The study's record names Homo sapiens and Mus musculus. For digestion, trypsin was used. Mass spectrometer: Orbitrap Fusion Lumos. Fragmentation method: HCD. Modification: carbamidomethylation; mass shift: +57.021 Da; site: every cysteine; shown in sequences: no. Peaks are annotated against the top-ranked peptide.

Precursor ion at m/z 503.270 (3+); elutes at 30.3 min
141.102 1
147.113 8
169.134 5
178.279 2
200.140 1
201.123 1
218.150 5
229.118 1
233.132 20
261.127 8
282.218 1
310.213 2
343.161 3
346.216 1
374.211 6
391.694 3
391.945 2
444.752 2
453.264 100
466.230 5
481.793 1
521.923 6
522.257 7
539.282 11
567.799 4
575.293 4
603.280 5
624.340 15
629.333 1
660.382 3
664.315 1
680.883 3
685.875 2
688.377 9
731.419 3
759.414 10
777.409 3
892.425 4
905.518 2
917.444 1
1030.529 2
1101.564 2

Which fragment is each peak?
147.113: y1, 200.140: y2-H2O, 201.123: y2-NH3, 218.150: y2, 233.132: a2, 261.127: b2, 310.213: b3-CH4SO, 343.161: int. IND, 346.216: a3, 374.211: b3, 444.752: y8-NH3++, 453.264: y8++, 539.282: b5-CH4SO, 567.799: y10++, 575.293: int. PRYSA, 603.280: b5, 624.340: y11++, 680.883: y12++, 688.377: int. PRYSAL, 905.518: y8

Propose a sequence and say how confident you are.
M[+15.9949]IINDPRYSALAK (prob. 99%)

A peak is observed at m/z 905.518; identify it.
m/z 905.518 represents y8, namely the last 8 residues (PRYSALAK), charge 1+.

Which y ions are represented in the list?
y1, y2, y8, y10, y11 and y12.

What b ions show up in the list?
b2, b3 and b5.

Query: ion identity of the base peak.
The ion y8++ gives the peak at m/z 453.264; it corresponds to the last 8 residues (PRYSALAK), charge 2+.